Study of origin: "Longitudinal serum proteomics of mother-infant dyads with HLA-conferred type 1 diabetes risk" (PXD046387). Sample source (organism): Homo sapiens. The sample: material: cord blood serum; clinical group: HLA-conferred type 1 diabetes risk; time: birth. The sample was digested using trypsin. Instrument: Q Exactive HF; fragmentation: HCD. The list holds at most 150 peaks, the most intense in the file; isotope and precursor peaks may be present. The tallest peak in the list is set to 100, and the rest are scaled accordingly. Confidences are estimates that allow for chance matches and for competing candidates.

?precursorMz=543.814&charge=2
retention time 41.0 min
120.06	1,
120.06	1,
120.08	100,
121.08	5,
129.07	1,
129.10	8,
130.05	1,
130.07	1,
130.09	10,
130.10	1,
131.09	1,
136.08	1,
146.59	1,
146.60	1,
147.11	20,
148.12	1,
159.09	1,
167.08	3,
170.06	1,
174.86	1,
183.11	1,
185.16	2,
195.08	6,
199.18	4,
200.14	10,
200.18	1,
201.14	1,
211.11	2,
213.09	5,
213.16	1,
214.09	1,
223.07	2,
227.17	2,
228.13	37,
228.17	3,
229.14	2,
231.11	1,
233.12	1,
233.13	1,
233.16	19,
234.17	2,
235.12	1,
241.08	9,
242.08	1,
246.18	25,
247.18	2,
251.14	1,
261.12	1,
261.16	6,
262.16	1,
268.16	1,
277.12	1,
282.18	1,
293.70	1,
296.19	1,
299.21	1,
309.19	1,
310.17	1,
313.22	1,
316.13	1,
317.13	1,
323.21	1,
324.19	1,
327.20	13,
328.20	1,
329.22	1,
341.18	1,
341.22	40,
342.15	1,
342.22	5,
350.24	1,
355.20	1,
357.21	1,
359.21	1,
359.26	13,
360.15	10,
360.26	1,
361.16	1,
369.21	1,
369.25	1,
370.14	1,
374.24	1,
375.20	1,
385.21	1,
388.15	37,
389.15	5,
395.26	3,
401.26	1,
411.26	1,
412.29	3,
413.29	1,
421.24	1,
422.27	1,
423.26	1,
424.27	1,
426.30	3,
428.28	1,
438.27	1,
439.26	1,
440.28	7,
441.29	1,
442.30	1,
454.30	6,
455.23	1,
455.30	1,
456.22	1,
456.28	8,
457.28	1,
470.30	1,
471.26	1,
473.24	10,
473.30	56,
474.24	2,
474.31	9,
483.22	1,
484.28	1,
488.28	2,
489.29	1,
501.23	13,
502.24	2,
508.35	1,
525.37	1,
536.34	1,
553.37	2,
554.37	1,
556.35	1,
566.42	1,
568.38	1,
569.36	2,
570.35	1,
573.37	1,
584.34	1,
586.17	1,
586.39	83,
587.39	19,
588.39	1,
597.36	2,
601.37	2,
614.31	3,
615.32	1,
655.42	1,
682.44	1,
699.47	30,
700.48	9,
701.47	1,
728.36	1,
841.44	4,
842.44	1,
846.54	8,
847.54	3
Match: [-17.0265]-QEFLINLVK
Posterior probability: 99%
Chemical formula: C52H83N11O14 | Share of listed intensity explained: 91% | Bonds covered: 7 of 8 | Taxon: Homo sapiens | Neutral mass: 1085.613 Da
Fragment matches:
120.08	immonium F
121.08	immonium F iso1
129.10	y1-H2O+
130.09	y1-NH3+
131.09	y1-NH3+ iso1
147.11	y1+
148.12	y1+ iso1
185.16	internal LV-CO
199.18	internal LI-CO
200.14	internal IN-CO
200.18	internal LI-CO iso1
201.14	internal IN-CO iso1
213.09	a2+
213.16	internal LV
214.09	a2+ iso1
223.07	b2-H2O+
227.17	internal LI
228.13	internal IN
228.17	y2-H2O+
229.14	internal IN iso1
233.16	internal FL-CO
234.17	internal FL-CO iso1
241.08	b2+
242.08	b2+ iso1
246.18	y2+
247.18	y2+ iso1
261.16	internal FL
262.16	internal FL iso1
277.12	internal EF
293.70	y5++
327.20	internal NLV
328.20	internal NLV iso1
341.22	internal LIN
342.22	internal LIN iso1
350.24	y6++
359.26	y3+
360.15	a3+
360.26	y3+ iso1
361.16	a3+ iso1
370.14	b3-H2O+
374.24	internal FLI
388.15	b3+
389.15	b3+ iso1
440.28	internal INLV
441.29	internal INLV iso1
454.30	internal LINL
455.30	internal LINL iso1
456.28	y4-NH3+
457.28	y4-NH3+ iso1
473.24	a4+
473.30	y4+
474.24	a4+ iso1
474.31	y4+ iso1
483.22	b4-H2O+
488.28	internal FLIN
489.29	internal FLIN iso1
501.23	b4+
502.24	b4+ iso1
569.36	y5-NH3+
586.39	y5+
587.39	y5+ iso1
614.31	b5+
615.32	b5+ iso1
682.44	y6-NH3+
699.47	y6+
700.48	y6+ iso1
701.47	y6+ iso2
728.36	b6+
841.44	b7+
842.44	b7+ iso1
846.54	y7+
847.54	y7+ iso1